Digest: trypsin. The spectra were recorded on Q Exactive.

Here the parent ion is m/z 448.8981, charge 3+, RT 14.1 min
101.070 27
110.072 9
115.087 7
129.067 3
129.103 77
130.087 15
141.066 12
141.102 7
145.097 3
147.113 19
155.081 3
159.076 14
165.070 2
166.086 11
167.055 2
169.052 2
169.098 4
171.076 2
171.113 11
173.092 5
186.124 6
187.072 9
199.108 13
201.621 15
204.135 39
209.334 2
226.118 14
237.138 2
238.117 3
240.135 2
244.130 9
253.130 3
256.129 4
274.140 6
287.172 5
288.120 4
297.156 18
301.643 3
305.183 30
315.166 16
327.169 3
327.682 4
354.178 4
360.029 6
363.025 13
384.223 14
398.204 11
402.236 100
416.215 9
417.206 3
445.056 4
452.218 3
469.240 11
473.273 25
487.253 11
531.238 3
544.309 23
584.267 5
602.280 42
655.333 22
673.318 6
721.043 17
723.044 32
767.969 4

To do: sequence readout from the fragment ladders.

Since the precursor at m/z 448.8981 has charge 3+, its neutral mass is 1343.672 Da.

The y series is read from the C-terminus and starts from water plus a proton (19.018):
y1 147.113: +128.095 = K
y2 204.135: +57.022 = G
y3 305.183: +101.048 = T
y4 402.236: +97.053 = P
y5 473.273: +71.037 = A
y6 544.309: +71.036 = A
Last y ion to whole peptide (MH+): 800.37 = a stretch of undetermined residues

The b ions, taken from the N-terminus, build up from a proton (1.007):
b? 187.072: +186.065 = maybe W, or A + D, or E + G; order not shown
b? 315.166: +128.094 = K
b? 416.215: +101.049 = T
b? 487.253: +71.038 = A
b? 602.280: +115.027 = D
b? 673.318: +71.038 = A

The complement of y 544.309 lies 128.06 from b 673.318: Q

So far the sequence reads {186.065}KTADAQAAPTGK, with masses in place of the unread parts.

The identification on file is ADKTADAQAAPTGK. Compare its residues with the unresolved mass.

186.065 = AD (calculated 186.064)
Its calculated mass is 1343.668 Da, and the precursor gives 1343.672.

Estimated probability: 99%
Marked peaks:
402.24,y4
129.10,y1-H2O
602.28,b6
204.14,y2
305.18,y3
101.07,imm Q
473.27,y5
544.31,y6
147.11,y1
297.16,b3-H2O
315.17,b3
130.09,y1-NH3
201.62,y4(2+)
159.08,a2
384.22,y4-H2O
199.11,internal-PT
487.25,b5
398.20,b4-H2O
469.24,b5-H2O
171.11,internal-PT-CO
187.07,b2
416.22,b4
244.13,b5(2+)
141.10,internal-AP-CO
673.32,b7
186.12,y2-H2O
584.27,b6-H2O
173.09,internal-TA
287.17,a3
288.12,internal-TAD
256.13,internal-PTG
169.10,internal-AP
327.68,y7-H2O(2+)
238.12,internal-PTG-H2O
301.64,b6(2+)
327.17,internal-APTG
155.08,internal-TA-H2O
145.10,internal-TA-CO
237.14,y5(2+)
240.14,internal-AAP